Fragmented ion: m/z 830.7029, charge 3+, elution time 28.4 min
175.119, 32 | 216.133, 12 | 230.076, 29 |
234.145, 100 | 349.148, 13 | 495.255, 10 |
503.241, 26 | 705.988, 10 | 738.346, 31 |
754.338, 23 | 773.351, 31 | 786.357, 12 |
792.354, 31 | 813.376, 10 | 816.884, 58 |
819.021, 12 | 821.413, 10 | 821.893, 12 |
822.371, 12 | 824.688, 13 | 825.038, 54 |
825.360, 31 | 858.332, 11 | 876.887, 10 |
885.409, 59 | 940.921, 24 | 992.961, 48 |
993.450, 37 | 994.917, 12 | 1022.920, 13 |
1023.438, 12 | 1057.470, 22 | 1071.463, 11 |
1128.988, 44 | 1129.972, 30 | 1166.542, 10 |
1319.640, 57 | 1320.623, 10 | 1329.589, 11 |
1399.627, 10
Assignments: 234.145 y2 +SK, 503.241 y5 +GPD, 816.884 y16^2+, 885.409 y17^2+ +H, 992.961 y19^2+ +SQ, 1057.470 y20^2+ +E, 754.338 y21^3+ +F, 773.351 y22^3+ +G, 792.354 y23^3+ +G, 230.076 b3 +DGG, 858.332 b8, 1071.463 b21^2+, 1128.988 b22^2+ +D, 216.133 y2-H2O, 876.887 y17-NH3^2+, 940.921 y18-NH3^2+, 824.688 precursor-H2O^3+, 825.038 precursor-NH3^3+
Potential peptides:
1) DGGFESQHSGSVSRPWGSEGPDSK: 90%
Mods: none
Error: +1.0 ppm
Bonds covered: 10 of 23
Stretches of unproven order: S6-Q7, S9-E19, G20-P21, S23-K24

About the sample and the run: The specimen is from Frankia alni ACN14a. The sample: strain: ACN14a. The proteins had been digested by trypsin. The instrument in this experiment was Q Exactive.